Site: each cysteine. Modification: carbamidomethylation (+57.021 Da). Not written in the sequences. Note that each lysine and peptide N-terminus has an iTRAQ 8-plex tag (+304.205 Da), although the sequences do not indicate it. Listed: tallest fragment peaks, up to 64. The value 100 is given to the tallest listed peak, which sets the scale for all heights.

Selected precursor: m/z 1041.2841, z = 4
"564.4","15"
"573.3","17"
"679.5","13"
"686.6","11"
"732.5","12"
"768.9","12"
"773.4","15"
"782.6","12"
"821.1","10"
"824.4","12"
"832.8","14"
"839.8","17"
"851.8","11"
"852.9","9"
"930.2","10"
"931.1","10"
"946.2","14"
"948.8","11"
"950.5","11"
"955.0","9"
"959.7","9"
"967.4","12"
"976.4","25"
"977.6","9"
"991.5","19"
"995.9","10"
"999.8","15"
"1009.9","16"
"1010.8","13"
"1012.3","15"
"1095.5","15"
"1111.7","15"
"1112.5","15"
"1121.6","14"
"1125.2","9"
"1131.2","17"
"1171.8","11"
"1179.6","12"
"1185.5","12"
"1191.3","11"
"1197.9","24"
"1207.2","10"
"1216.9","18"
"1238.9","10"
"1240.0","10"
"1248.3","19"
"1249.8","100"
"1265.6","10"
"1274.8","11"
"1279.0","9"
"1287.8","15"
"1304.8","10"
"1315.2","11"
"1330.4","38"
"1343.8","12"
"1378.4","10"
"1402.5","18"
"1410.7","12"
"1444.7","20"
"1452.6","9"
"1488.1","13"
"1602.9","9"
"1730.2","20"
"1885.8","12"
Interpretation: KQPM(ox)ALAVALTESGEASGELFW(diox)DDGESLGVLER
Chance of being right: 30%
Close rivals: none of these, probability 70%
Observed mass: 4161.107 Da
Peak identities:
573.3: y5
686.6: y6
732.5: b8 2+
773.4: y7
824.4: b10 2+
959.7: y9
1111.7: b16 2+
1248.3: b19 2+
1304.8: b20 2+
1330.4: b32 3+
1378.4: b21 2+

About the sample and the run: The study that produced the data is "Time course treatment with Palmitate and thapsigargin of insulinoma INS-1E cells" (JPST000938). This sample is of Rattus rattus origin. Conditions of this sample: material: INS-1E insulinoma cells; strain: INS-1E. Digested with trypsin. Acquired on LTQ Orbitrap Velos with CID. Expect fragment mass errors of up to 0.5 m/z.